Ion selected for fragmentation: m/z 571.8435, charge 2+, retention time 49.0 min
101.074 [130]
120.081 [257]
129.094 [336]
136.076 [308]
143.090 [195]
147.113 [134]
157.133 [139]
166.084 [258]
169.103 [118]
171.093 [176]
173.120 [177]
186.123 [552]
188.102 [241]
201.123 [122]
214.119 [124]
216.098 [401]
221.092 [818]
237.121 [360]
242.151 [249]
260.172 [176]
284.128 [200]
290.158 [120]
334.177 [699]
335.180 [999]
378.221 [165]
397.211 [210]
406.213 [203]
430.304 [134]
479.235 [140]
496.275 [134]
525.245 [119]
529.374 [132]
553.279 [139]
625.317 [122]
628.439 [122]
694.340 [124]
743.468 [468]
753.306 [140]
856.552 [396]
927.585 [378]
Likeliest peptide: NTAIDVVGILK (0.99)
Molecular formula: C51H91N13O16
Intensity explained: 23%
Bonds covered: 7 of 10
Neutral mass: 1141.672 Da
Residues whose order the peaks leave open: N1-T2, G8-L10
Fragment ions: {"y7+": 743.468, "b2+": 216.098, "y8+": 856.552, "y9+": 927.585, "a2+": 188.102, "y4+": 430.304, "y1+": 147.113, "y5+": 529.374, "y6+": 628.439}

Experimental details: The peptides come from proteins digested with trypsin.